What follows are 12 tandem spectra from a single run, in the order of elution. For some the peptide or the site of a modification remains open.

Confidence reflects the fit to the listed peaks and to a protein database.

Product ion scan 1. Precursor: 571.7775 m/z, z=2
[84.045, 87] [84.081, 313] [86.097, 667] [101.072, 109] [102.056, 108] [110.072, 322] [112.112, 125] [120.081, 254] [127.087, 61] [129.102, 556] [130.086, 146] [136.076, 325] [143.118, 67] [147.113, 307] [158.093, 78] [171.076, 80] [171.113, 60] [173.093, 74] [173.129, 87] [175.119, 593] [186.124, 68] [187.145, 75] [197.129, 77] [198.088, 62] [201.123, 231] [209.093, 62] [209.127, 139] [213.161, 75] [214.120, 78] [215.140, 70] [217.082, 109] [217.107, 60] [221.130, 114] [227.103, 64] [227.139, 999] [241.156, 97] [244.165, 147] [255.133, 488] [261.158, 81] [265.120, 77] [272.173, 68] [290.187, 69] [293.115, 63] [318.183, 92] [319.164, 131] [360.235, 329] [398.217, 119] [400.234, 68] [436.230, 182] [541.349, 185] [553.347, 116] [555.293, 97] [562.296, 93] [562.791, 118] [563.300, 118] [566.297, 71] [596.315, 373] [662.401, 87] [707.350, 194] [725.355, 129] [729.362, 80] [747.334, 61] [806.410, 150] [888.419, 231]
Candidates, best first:
* [Delta:H(2)C(2)]-DLYEPTHGGK, probability 80%
* anything else, probability 20%
Measured neutral mass: 1141.540 Da
Annotated peaks: 84.05 -> imm E-H2O, 84.08 -> imm K-NH3, 86.10 -> imm L/I, 102.06 -> imm E, 110.07 -> imm H, 129.10 -> y1-H2O, 130.09 -> y1-NH3, 136.08 -> imm Y, 147.11 -> y1, 186.12 -> y2-H2O, 209.09 -> int. EP-H2O, 227.10 -> int. EP, 227.14 -> a2, 255.13 -> b2, 261.16 -> y3, 265.12 -> int. YE-CO, 293.12 -> int. YE, 398.22 -> y4, 596.32 -> y6, 707.35 -> y7-H2O, 725.36 -> y7, 888.42 -> y8

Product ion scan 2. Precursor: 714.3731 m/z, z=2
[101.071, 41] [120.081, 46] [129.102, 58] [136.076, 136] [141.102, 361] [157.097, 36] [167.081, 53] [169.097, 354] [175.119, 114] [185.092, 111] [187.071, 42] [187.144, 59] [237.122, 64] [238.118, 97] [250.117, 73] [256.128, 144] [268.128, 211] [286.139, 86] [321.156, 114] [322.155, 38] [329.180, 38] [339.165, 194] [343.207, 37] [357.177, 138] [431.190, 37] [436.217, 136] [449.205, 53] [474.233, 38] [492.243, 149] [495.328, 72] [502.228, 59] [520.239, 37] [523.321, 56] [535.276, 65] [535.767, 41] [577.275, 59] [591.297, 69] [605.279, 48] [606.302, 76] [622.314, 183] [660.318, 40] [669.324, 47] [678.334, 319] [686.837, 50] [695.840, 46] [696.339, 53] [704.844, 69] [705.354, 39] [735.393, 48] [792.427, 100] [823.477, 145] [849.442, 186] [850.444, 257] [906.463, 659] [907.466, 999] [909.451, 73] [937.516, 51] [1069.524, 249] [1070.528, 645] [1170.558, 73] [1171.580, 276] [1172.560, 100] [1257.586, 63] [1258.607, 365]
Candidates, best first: unidentified
Measured neutral mass: 1426.732 Da

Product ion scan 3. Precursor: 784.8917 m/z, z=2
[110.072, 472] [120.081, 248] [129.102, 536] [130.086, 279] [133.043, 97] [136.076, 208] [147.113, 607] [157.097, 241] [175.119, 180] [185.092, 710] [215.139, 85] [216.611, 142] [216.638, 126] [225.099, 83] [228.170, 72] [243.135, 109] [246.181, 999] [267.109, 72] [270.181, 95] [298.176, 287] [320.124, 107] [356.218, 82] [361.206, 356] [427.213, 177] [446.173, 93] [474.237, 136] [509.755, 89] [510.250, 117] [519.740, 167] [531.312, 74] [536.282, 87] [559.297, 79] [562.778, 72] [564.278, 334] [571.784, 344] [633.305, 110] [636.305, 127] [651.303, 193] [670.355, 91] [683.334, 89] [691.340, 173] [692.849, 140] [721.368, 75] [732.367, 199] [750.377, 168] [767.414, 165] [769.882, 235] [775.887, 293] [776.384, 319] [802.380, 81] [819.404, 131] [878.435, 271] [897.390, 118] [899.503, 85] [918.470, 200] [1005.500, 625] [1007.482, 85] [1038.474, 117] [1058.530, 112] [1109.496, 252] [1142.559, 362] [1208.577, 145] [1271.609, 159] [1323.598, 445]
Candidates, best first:
* [Delta:H(2)C(2)]-SALEHSVQC[Carbamidomethyl]AVDVK, probability 80%
* anything else, probability 20%
Measured neutral mass: 1567.769 Da
Annotated peaks: 110.07 -> imm H, 129.10 -> y1-H2O, 130.09 -> y1-NH3, 133.04 -> imm C(cam), 147.11 -> y1, 157.10 -> a2, 185.09 -> b2, 215.14 -> int. LE-CO, 225.10 -> int. HS, 228.17 -> y2-H2O, 243.14 -> int. LE, 246.18 -> y2, 267.11 -> int. EH, 270.18 -> a3, 298.18 -> b3, 361.21 -> y3, 427.21 -> b4, 446.17 -> int. C[Carbamidomethyl]AVD, 519.74 -> b9++, 531.31 -> y5, 536.28 -> a5, 562.78 -> y10-H2O++, 564.28 -> b5, 571.78 -> y10++, 633.31 -> b6-H2O, 636.31 -> y11++, 651.30 -> b6, 691.34 -> y6, 692.85 -> y12++, 732.37 -> b7-H2O, 750.38 -> b7, 775.89 -> prec-H2O++, 776.38 -> prec-NH3++, 802.38 -> y7-NH3, 819.40 -> y7, 878.44 -> b8, 918.47 -> y8, 1005.50 -> y9, 1038.47 -> b9, 1109.50 -> b10, 1142.56 -> y10, 1208.58 -> b11, 1271.61 -> y11, 1323.60 -> b12

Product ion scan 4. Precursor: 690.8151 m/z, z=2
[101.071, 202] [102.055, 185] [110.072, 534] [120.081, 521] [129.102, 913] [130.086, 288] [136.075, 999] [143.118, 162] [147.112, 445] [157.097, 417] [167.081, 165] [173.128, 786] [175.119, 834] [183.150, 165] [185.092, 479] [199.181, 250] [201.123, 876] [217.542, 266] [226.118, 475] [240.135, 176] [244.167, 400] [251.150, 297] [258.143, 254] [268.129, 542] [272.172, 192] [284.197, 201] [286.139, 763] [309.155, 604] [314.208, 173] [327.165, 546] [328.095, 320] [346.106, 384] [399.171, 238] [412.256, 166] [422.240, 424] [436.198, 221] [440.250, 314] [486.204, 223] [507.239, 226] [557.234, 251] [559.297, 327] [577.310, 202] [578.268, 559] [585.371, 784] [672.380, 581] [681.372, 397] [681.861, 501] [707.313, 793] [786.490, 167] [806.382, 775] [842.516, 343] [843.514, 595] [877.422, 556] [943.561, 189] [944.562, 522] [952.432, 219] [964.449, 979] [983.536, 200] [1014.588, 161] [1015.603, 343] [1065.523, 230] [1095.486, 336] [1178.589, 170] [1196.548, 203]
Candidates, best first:
* [Acetyl]-AATMSAVEAATC[Carbamidomethyl]R, probability 85%
* anything else, probability 15%
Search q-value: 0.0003; Protein: Pyrroline-5-carboxylate reductase 3 (Pycr3, Q9DCC4); Taxon: Mus musculus; Measured neutral mass: 1379.616 Da
Annotated peaks: 102.06 -> imm E, 157.10 -> a2, 167.08 -> b2-H2O, 175.12 -> y1, 185.09 -> b2, 258.14 -> a3, 268.13 -> b3-H2O, 286.14 -> b3, 399.17 -> b4-H2O, 436.20 -> y3, 486.20 -> b5-H2O, 507.24 -> y4, 557.23 -> b6-H2O, 578.27 -> y5, 707.31 -> y6, 806.38 -> y7, 877.42 -> y8, 964.45 -> y9, 1095.49 -> y10, 1196.55 -> y11

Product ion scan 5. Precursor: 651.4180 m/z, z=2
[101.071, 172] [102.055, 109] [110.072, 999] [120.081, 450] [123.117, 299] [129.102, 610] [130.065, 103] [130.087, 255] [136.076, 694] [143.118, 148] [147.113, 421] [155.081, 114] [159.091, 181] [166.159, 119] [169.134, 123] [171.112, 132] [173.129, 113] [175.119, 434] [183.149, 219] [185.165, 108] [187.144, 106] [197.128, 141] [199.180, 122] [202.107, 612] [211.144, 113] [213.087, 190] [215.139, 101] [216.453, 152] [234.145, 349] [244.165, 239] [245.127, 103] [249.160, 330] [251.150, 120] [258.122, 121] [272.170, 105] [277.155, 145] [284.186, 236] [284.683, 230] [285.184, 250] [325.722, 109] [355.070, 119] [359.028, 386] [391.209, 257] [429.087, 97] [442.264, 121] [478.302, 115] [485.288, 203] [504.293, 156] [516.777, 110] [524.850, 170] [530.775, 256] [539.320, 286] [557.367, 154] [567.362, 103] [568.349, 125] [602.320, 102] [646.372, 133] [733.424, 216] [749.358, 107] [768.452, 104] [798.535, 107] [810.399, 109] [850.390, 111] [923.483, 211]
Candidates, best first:
* [Delta:H(2)C(2)]-AGVHIKLPLLSK, probability 80%
* anything else, probability 20%
Measured neutral mass: 1300.821 Da
Annotated peaks: 110.07 -> imm H, 129.10 -> y1-H2O, 130.09 -> y1-NH3, 147.11 -> y1, 155.08 -> b2, 234.15 -> y2, 391.21 -> b4, 478.30 -> b9++, 504.29 -> b5, 524.85 -> y9++, 557.37 -> y5, 798.54 -> y7

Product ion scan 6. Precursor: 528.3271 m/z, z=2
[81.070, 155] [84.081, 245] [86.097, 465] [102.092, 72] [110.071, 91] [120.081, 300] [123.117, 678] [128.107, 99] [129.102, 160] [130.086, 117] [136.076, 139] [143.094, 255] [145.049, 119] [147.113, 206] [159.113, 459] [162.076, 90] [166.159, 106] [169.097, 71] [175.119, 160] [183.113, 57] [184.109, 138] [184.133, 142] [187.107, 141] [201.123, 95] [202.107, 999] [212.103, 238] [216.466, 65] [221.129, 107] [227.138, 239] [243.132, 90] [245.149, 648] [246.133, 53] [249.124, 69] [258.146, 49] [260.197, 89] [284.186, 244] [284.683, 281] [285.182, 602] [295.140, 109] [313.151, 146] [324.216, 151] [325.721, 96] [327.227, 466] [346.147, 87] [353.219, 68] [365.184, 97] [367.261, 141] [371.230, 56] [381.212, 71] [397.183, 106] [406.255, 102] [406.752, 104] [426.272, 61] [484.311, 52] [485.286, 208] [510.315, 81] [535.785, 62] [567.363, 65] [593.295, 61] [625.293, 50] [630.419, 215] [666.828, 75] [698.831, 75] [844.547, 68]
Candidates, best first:
* [Delta:H(2)C(2)]-ANTIGISLIK, probability 70%
* anything else, probability 30%
Measured neutral mass: 1054.640 Da
Annotated peaks: 84.08 -> imm K-NH3, 86.10 -> imm L/I, 129.10 -> y1-H2O, 130.09 -> y1-NH3, 147.11 -> y1, 184.11 -> a2, 212.10 -> b2, 260.20 -> y2, 295.14 -> b3-H2O, 313.15 -> b3, 630.42 -> y6, 844.55 -> y8

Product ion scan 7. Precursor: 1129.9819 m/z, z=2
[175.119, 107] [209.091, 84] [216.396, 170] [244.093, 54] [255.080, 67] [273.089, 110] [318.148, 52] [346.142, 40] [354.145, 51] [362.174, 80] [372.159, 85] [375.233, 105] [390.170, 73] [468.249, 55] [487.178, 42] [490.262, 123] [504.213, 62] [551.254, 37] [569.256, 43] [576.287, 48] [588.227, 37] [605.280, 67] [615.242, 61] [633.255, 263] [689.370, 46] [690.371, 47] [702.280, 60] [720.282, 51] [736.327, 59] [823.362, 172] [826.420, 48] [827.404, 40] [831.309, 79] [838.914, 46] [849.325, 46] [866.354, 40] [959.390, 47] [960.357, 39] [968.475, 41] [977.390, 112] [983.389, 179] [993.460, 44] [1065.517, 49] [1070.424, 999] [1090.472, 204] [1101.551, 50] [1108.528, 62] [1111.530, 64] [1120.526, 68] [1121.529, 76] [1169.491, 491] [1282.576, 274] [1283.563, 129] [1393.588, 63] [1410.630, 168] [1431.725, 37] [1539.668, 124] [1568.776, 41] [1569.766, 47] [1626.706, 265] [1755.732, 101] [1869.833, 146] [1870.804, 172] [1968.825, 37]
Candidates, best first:
* [Acetyl]-M[Oxidation]TVNESEQLVSC[Carbamidomethyl]SMDDTVR, probability 55%
* anything else, probability 45%
Measured neutral mass: 2257.949 Da
Annotated peaks: 175.12 -> y1, 244.09 -> int. NE, 273.09 -> b2-H2O, 362.17 -> a3, 372.16 -> b3-H2O, 375.23 -> y3, 390.17 -> b3, 487.18 -> b4-NH3, 490.26 -> y4, 504.21 -> b4, 569.26 -> b5-CH4SO, 605.28 -> y5, 615.24 -> b5-H2O, 633.26 -> b5, 702.28 -> b6-H2O, 720.28 -> b6, 736.33 -> y6, 823.36 -> y7, 831.31 -> b7-H2O, 849.33 -> b7, 959.39 -> b8-H2O, 960.36 -> b8-NH3, 977.39 -> b8, 983.39 -> y8, 1070.42 -> y9, 1090.47 -> b9, 1169.49 -> y10, 1282.58 -> y11, 1393.59 -> y12-NH3, 1410.63 -> y12, 1539.67 -> y13, 1626.71 -> y14, 1755.73 -> y15

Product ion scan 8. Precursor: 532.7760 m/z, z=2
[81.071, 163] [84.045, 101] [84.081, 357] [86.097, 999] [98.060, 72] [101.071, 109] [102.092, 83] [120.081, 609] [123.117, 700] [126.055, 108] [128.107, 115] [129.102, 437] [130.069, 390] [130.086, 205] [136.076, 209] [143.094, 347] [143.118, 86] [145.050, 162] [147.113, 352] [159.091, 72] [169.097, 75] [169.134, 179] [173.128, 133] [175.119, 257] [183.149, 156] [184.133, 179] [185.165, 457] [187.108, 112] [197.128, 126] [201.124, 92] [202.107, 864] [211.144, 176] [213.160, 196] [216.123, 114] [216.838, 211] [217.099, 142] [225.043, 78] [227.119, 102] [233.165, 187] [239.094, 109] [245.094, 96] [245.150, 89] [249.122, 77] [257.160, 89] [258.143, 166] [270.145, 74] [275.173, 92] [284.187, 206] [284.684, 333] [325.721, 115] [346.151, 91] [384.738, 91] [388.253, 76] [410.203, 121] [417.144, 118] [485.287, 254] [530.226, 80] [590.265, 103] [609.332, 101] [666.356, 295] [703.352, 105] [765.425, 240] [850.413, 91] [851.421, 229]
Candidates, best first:
* [Delta:H(2)C(2)]-MSDGLFLQK, probability 75%
* anything else, probability 25%
Measured neutral mass: 1063.537 Da
Annotated peaks: 84.05 -> imm Q-NH3, 84.08 -> imm K-NH3, 86.10 -> imm L/I, 101.07 -> imm Q, 120.08 -> imm F, 129.10 -> y1-H2O, 130.07 -> a1, 130.09 -> y1-NH3, 147.11 -> y1, 217.10 -> a2, 245.09 -> b2, 257.16 -> y2-H2O, 258.14 -> y2-NH3, 275.17 -> y2, 388.25 -> y3, 417.14 -> b4, 530.23 -> b5

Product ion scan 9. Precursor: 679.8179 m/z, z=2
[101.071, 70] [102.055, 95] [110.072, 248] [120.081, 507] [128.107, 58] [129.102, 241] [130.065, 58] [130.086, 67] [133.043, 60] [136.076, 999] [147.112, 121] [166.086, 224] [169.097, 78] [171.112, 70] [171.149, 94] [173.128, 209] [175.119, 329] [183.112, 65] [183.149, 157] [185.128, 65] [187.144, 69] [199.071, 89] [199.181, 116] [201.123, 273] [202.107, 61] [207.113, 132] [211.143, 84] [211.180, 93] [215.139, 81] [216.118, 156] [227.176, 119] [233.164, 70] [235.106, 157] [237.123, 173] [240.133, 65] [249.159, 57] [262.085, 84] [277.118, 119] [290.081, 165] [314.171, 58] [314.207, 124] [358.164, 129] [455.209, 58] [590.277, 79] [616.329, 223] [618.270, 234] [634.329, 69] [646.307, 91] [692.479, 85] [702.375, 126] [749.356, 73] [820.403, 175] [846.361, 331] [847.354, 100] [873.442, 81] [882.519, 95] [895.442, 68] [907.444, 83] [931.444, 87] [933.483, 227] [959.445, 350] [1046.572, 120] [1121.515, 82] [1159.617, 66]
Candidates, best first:
* M[Oxidation]IHGYPMIYAF, probability 60%
* MIH[Oxidation]GYPMIYAF, probability 35%
Too few site-determining ions to place the modification firmly.
Protein: Sulfotransferase 1B1 (Sult1b1, Q9QWG7); Taxon: Mus musculus; Measured neutral mass: 1357.621 Da
Annotated peaks (first sequence): 110.07 -> imm H, 120.08 -> imm F, 136.08 -> imm Y, 166.09 -> y1, 237.12 -> y2, 358.16 -> b6++, 455.21 -> b4, 590.28 -> a5, 618.27 -> b5, 846.36 -> b7, 895.44 -> b8-CH4SO, 959.45 -> b8

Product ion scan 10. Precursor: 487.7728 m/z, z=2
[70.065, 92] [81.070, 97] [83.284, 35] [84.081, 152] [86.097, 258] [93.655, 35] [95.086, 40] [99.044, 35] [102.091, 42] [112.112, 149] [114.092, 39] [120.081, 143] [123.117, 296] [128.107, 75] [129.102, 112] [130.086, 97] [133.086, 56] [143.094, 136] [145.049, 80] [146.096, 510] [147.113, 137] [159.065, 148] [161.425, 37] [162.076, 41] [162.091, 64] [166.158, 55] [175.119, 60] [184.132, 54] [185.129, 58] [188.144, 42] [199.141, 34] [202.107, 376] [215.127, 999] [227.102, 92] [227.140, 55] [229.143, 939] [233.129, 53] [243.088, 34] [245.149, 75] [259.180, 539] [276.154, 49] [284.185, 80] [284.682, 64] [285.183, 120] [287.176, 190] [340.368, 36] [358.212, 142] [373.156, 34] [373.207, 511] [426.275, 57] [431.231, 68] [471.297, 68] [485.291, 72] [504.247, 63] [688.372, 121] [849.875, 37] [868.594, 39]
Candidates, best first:
* [Delta:H(2)C(2)]-IFALMPEK, probability 85%
* anything else, probability 15%
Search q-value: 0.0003; Protein: Small ribosomal subunit protein mS39 (Ptcd3, Q14C51); Taxon: Mus musculus; Measured neutral mass: 973.531 Da
Annotated peaks: 70.07 -> imm P, 84.08 -> imm K-NH3, 86.10 -> imm L/I, 112.11 -> a1, 120.08 -> imm F, 129.10 -> y1-H2O, 130.09 -> y1-NH3, 147.11 -> y1, 259.18 -> a2, 276.15 -> y2, 287.18 -> b2, 358.21 -> b3, 373.21 -> y3, 471.30 -> b4, 504.25 -> y4, 688.37 -> y6

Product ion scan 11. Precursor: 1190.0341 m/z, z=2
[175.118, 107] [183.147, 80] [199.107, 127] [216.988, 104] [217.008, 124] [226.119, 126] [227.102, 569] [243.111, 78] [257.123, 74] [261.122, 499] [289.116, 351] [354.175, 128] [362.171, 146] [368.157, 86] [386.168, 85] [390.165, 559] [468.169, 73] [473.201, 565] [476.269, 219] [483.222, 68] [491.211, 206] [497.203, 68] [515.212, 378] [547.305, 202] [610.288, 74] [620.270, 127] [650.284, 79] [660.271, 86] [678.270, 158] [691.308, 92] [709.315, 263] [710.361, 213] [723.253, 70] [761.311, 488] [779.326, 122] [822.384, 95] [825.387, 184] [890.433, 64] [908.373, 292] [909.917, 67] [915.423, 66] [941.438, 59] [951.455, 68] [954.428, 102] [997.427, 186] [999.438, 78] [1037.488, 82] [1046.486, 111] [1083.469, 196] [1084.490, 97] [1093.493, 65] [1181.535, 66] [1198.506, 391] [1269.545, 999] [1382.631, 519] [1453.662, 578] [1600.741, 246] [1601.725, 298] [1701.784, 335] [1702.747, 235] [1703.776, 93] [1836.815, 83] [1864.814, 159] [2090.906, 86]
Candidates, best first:
* [Delta:H(2)C(2)]-DFPEYTFAIADEEDYATEVK, probability 80%
* anything else, probability 20%
Measured neutral mass: 2378.054 Da
Annotated peaks: 199.11 -> int. PE-CO, 227.10 -> int. PE, 261.12 -> a2, 289.12 -> b2, 368.16 -> b3-H2O, 386.17 -> b3, 390.17 -> int. PEY, 476.27 -> y4, 483.22 -> int. YTFA, 491.21 -> int. PEYT, 497.20 -> b4-H2O, 515.21 -> b4, 547.31 -> y5, 660.27 -> b5-H2O, 678.27 -> b5, 709.32 -> int. PEYTFA, 710.36 -> y6, 761.31 -> b6-H2O, 779.33 -> b6, 825.39 -> y7, 908.37 -> b7-H2O, 954.43 -> y8, 997.43 -> b8, 1083.47 -> y9, 1181.54 -> b10, 1198.51 -> y10, 1269.55 -> y11, 1382.63 -> y12, 1453.66 -> y13, 1600.74 -> y14, 1701.78 -> y15, 1864.81 -> y16, 2090.91 -> y18

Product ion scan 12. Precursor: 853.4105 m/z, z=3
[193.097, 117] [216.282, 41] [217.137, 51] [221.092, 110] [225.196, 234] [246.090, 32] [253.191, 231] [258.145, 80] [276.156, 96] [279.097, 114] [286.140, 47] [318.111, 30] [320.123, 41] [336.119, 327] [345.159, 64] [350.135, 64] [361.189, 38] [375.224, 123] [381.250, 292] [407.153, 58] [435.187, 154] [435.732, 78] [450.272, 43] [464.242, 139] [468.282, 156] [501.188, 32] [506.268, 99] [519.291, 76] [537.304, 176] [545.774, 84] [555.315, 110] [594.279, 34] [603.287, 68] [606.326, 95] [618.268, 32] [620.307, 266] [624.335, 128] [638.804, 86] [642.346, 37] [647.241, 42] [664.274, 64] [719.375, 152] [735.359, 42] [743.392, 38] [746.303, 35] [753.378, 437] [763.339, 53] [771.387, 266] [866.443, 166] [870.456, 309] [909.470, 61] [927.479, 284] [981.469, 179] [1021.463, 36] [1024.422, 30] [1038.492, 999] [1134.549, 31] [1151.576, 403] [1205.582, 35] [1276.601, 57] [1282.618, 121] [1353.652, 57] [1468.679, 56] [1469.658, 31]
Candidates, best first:
* [Delta:H(2)C(2)]-ILQSSSEVGYDAMLGDFVNMVEK, probability 85%
* anything else, probability 15%
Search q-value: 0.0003; Protein: 60 kDa heat shock protein, mitochondrial (Hspd1, P63038); Taxon: Mus musculus; Measured neutral mass: 2557.210 Da
Annotated peaks: 193.10 -> int. GY-CO, 221.09 -> int. GY, 225.20 -> a2, 246.09 -> int. NM, 253.19 -> b2, 258.15 -> y2-H2O, 276.16 -> y2, 279.10 -> int. YD, 286.14 -> int. EVG, 318.11 -> int. DAM, 320.12 -> int. GDF, 336.12 -> int. GYD, 345.16 -> int. VNM, 350.14 -> int. YDA, 361.19 -> int. FVN, 375.22 -> y3, 381.25 -> b3, 407.15 -> int. GYDA, 435.19 -> int. VGYD, 450.27 -> b4-H2O, 468.28 -> b4, 506.27 -> y4, 537.30 -> b5-H2O, 555.32 -> b5, 603.29 -> y5-NH3, 620.31 -> y5, 624.34 -> b6-H2O, 642.35 -> b6, 719.38 -> y6, 743.39 -> a7, 753.38 -> b7-H2O, 771.39 -> b7, 866.44 -> y7, 870.46 -> b8, 909.47 -> b9-H2O, 927.48 -> b9, 981.47 -> y8, 1021.46 -> y9-NH3, 1038.49 -> y9, 1134.55 -> y10-NH3, 1151.58 -> y10, 1276.60 -> b12, 1282.62 -> y11, 1353.65 -> y12, 1468.68 -> y13

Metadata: Sample source (organism): Mus musculus. Recorded for this sample: strain: C57BL/6; material: jejunum enterocytes. For digestion, trypsin was used. Note that fragmentation was by HCD.